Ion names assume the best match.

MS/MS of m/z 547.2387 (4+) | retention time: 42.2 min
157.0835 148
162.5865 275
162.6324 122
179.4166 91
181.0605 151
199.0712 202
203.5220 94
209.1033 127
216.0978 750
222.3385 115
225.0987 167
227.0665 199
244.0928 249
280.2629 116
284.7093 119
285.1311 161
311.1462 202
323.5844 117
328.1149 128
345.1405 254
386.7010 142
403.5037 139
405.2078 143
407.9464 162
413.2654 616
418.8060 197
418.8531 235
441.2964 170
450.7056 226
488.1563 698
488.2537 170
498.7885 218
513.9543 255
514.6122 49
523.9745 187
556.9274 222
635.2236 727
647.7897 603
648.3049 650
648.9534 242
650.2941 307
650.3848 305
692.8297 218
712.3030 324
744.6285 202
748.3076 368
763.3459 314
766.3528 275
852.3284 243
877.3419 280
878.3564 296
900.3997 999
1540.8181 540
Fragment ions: 216.0978 a2, 227.0665 b2-NH3, 244.0928 b2, 328.1149 b5(2+), 450.7056 y7(2+), 556.9274 y13(3+), 648.3049 y5, 692.8297 y11(2+), 712.3030 b11(2+), 763.3459 y6, 766.3528 y12(2+), 900.3997 y7
Plausible peptides:
- DQC[Carbamidomethyl]NHFLSHFHDNNC[Carbamidomethyl]LK (0.90)
Modified residues: carbamidomethylation on C3 and carbamidomethylation on C15 | Calculated monoisotopic mass: 2184.9218 Da | Mass error: +1.8 ppm | Bonds covered: 7 of 16 | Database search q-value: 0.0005 | Precursor neutral mass: 2184.926 Da

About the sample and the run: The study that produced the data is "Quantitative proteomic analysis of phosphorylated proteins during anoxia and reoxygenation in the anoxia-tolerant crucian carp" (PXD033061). In terms of species, the sample is from Carassius carassius. Experimental condition: material: brain; extract: phosphopeptides (TiO2 enrichment). The digestion used trypsin. The spectra were recorded on Q Exactive.